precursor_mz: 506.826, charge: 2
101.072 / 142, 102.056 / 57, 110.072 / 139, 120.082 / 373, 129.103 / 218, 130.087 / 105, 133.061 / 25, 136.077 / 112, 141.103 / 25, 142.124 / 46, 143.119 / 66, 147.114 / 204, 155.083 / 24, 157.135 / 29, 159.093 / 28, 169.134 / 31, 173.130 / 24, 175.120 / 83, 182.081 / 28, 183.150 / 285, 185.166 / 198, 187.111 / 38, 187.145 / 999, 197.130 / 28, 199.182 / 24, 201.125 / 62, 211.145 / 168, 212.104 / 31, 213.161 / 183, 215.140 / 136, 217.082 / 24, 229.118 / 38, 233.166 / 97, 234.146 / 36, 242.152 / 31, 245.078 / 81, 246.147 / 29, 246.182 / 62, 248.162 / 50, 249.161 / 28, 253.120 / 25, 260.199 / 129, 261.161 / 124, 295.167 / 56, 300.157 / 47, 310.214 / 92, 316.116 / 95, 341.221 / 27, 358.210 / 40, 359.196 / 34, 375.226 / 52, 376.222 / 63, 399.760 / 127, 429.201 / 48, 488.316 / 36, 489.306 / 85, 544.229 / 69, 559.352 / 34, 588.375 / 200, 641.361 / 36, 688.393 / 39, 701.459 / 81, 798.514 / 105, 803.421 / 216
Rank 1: TLPIVIQTK (confidence 0.99)
PTMs: none
Matched intensity: 44%
Protein's organism: Candida albicans
Precursor neutral mass: 1011.637 Da
Residues the ladder does not order: T1-L2
Peaks accounted for: 147.114: y1 +K, 248.162: y2 +T, 376.222: y3 +Q, 489.306: y4 +I, 588.375: y5 +V, 701.459: y6 +I, 798.514: y7 +P, 399.760: y7²⁺, 215.140: b2 +TL, 129.103: y1-H2O, 130.087: y1-NH3, 358.210: y3-H2O, 359.196: y3-NH3, 197.130: b2-H2O, 187.145: a2, 310.214: internal-PIV, 341.221: internal-VIQ, 101.072: Q immonium

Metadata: The sample comes from Candida albicans. Proteins were subjected to digestion with trypsin. For these measurements the instrument was LTQ Orbitrap Elite and fragmentation was done by HCD.